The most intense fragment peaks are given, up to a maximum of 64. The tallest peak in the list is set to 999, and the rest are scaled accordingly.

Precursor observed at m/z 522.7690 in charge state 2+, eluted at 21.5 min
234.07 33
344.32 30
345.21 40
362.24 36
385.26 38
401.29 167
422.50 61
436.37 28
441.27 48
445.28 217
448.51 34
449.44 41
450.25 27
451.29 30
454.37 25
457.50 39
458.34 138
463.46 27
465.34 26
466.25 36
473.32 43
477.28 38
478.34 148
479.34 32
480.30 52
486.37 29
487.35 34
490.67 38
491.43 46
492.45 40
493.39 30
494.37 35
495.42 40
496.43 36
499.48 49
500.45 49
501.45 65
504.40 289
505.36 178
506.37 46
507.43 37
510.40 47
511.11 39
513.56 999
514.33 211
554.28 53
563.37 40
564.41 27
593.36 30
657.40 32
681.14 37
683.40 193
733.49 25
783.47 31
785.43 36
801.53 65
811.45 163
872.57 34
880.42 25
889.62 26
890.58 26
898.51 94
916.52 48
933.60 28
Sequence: [+26.0157]-EREIEQSK
Est. probability: 85%
Modifications: an acetaldehyde adduct on the N-terminus
Explained intensity: 42%
Backbone bonds with an ion: 7 of 7
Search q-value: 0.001
Protein: Large ribosomal subunit protein uL29 (rpmC, P66172)
Position in protein: 59-66
Precursor neutral mass: 1043.523 Da
Residues the ladder does not order: none
Interpreted peaks:
y3-NH3+: 345.21
y3+: 362.24
b3+: 441.27
y7++: 445.28
y4-H2O+: 473.32
p-H2O++: 513.56
b4+: 554.28
b5+: 683.40
y6+: 733.49
a6+: 783.47
b6+: 811.45
b7-H2O+: 880.42
y7+: 889.62
b7+: 898.51

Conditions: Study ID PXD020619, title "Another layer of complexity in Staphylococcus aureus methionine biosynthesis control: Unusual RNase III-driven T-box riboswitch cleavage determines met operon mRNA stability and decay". The sample was prepared from Staphylococcus aureus subsp. aureus str. Newman. Digestion was done with trypsin. Note that fragmentation was by CID. Low-resolution MS/MS; allow 0.5 m/z on fragment masses.